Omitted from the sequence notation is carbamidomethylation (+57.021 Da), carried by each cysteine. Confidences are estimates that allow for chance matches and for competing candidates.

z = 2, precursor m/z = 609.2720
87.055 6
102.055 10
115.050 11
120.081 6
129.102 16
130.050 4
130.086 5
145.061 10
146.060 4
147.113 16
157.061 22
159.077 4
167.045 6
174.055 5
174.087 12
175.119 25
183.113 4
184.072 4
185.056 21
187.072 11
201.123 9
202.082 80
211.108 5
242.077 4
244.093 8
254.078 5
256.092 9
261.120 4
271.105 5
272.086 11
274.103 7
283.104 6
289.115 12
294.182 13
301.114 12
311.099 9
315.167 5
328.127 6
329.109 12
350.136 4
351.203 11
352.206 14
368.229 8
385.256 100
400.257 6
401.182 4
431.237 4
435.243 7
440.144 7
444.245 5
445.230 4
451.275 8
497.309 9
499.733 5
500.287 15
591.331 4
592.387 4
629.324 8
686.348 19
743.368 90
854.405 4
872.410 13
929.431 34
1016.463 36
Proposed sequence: SNSGEGGEDPIR
Estimated confidence: 0.99
Modified residues: none | Formula: C47H76N16O22 | Bond coverage: 9 of 11 | Stretches of unproven order: S1-N2, P10-I11
Peak annotations: Imm-N 87.055, Imm-E 102.055, internal GG 115.050, internal SG 145.061, internal GE-CO 159.077, a2 174.087, y1 175.119, b2-H2O 184.072, b2-NH3 185.056, internal GE 187.072, b2 202.082, internal GEG 244.093, internal SGE-H2O 256.092, a3 261.120, b3-H2O 271.105, b3-NH3 272.086, internal SGE 274.103, b3 289.115, internal GEGG 301.114, b4-H2O 328.127, b4-NH3 329.109, y3-NH3 368.229, y3 385.256, y10-H2O^2+ 499.733, y4 500.287, y5 629.324, y6 686.348, y7 743.368, y8-H2O 854.405, y8 872.410, y9 929.431, y10 1016.463

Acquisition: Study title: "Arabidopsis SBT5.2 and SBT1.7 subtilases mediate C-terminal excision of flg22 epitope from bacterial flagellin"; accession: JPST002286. The sample: organism: Arabidopsis thaliana; strain: Columbia; material: leaf apoplastic fluid; genotype: wild type; extract: Lys-C/trypsin digest. Enzyme: trypsin. Fragmentation by HCD; spectra measured on Q Exactive.